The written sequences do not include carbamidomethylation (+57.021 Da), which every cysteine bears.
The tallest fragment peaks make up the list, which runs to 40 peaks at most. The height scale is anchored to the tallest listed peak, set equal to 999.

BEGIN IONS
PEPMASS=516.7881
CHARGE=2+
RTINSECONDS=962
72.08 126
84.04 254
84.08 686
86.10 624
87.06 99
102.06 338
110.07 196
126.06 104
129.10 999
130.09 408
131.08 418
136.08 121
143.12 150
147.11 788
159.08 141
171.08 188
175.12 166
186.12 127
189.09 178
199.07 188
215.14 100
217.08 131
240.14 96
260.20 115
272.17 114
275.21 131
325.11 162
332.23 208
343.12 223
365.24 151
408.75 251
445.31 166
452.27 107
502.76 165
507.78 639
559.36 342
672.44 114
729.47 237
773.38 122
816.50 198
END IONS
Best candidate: ESSGLNLGKK
How sure: 0.99
Cleavages seen: 9 of 9
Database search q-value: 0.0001
Protein match: Myozenin-1 (Myoz1, Q9JK37)
Residues: 28-37
Observed mass: 1031.562 Da
Residues the ladder does not order: none
Explained peaks:
m/z 84.04: immonium E-H2O
m/z 84.08: immonium K-NH3
m/z 86.10: immonium L/I
m/z 87.06: immonium N
m/z 102.06: a1
m/z 129.10: y1-H2O
m/z 130.09: y1-NH3
m/z 147.11: y1
m/z 186.12: internal-GK
m/z 189.09: a2
m/z 199.07: b2-H2O
m/z 217.08: b2
m/z 275.21: y2
m/z 332.23: y3
m/z 343.12: b4-H2O
m/z 365.24: y7^2
m/z 408.75: y8^2
m/z 445.31: y4
m/z 452.27: y9^2
m/z 507.78: parent-H2O^2
m/z 559.36: y5
m/z 672.44: y6
m/z 729.47: y7
m/z 816.50: y8

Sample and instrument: The sample derives from Mus musculus. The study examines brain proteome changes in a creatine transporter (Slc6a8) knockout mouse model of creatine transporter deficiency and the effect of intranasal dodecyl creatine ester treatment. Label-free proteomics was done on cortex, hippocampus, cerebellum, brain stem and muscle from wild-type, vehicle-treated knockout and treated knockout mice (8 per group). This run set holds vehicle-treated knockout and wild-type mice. The proteins were cleaved with trypsin. Spectra from Q Exactive HF, fragmentation method HCD.